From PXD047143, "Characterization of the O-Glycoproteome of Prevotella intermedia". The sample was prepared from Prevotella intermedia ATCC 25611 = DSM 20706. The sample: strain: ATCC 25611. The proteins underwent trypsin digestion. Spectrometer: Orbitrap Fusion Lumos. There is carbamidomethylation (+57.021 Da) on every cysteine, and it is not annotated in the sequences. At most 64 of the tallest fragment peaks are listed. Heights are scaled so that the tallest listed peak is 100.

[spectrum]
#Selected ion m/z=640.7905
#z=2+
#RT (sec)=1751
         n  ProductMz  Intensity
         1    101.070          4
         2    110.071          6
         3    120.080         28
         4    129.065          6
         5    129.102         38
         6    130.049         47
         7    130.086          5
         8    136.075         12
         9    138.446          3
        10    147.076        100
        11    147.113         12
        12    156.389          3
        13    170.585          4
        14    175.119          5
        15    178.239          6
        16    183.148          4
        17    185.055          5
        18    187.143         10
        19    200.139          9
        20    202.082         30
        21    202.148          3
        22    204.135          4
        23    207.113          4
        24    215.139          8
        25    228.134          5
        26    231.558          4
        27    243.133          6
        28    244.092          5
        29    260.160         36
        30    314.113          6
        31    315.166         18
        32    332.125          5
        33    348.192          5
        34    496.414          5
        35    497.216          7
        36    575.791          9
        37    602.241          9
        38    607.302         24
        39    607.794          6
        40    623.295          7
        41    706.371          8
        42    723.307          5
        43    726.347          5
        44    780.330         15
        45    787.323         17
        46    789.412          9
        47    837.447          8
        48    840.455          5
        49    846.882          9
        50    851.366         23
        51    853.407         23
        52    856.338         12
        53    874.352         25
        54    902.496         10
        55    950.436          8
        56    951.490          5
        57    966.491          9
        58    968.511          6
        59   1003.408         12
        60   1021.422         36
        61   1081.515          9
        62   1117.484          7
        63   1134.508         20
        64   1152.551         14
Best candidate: GADDDKGQSFIQ - high
Mods: none
Elemental formula: C53H81N15O22
Monoisotopic mass: 1279.5681 Da
Error: -1.3 ppm
Backbone bonds with an ion: 7 of 11
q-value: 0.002
Termini: one end was not made by the enzyme
Assignments:
- a2, 101.070
- imm(F), 120.080
- b2, 129.065
- y1-NH3, 130.049
- y1, 147.076
- y2-NH3, 243.133
- b3, 244.092
- y2, 260.160
- internal SFI, 348.192
- b6, 602.241
- b8, 787.323
- b9-H2O, 856.338
- b9, 874.352
- b10-H2O, 1003.408
- b10, 1021.422
- b11-NH3, 1117.484
- b11, 1134.508